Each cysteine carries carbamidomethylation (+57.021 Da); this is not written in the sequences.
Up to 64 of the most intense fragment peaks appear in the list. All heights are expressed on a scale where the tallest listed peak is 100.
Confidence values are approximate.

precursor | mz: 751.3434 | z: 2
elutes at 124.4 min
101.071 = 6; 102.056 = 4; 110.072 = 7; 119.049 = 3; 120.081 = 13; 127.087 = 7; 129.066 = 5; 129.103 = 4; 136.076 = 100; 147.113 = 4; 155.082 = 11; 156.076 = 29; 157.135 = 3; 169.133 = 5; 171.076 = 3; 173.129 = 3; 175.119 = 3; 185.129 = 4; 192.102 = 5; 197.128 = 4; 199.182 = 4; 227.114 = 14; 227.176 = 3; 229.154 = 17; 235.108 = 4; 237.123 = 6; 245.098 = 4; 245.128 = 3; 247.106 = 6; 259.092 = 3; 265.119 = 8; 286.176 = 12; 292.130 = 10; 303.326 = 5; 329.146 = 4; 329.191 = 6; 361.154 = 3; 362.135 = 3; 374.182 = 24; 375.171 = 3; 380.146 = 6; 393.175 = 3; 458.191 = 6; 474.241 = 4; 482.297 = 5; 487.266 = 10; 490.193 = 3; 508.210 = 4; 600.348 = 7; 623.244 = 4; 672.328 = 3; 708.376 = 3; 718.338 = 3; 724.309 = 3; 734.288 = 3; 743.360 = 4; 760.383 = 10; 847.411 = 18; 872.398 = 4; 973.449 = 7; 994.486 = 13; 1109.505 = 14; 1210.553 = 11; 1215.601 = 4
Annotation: 101.07 (a2) | 110.07 (immonium H) | 120.08 (immonium F) | 129.07 (b2) | 136.08 (immonium Y) | 156.08 (y1) | 199.18 (internal LL-CO) | 227.11 (y2) | 227.18 (internal LL) | 235.11 (internal AY) | 237.12 (internal YT-CO) | 247.11 (internal YT-H2O) | 265.12 (internal YT) | 292.13 (b3) | 361.15 (internal SCL) | 362.14 (internal YTD-H2O) | 374.18 (y3) | 375.17 (b4-H2O) | 380.15 (internal YTD) | 393.18 (b4) | 474.24 (internal SCLL) | 487.27 (y4) | 490.19 (b5-H2O) | 508.21 (b5) | 600.35 (y5) | 760.38 (y6) | 847.41 (y7) | 994.49 (y8) | 1109.51 (y9) | 1210.55 (y10)
Possible peptides:
#1 GAYTDFSCLLFAH | confident
Molecular formula: C69H96N16O20S
Monoisotopic mass: 1500.6708 Da
Error: +1.0 ppm
Matched intensity: 68%
Cleavages seen: 11 of 12
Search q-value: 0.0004
Neutral mass: 1500.672 Da
Termini: one end was not made by the enzyme
Order taken from the database: G1-A2

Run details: Protease for the digest: trypsin. Fragmentation = HCD.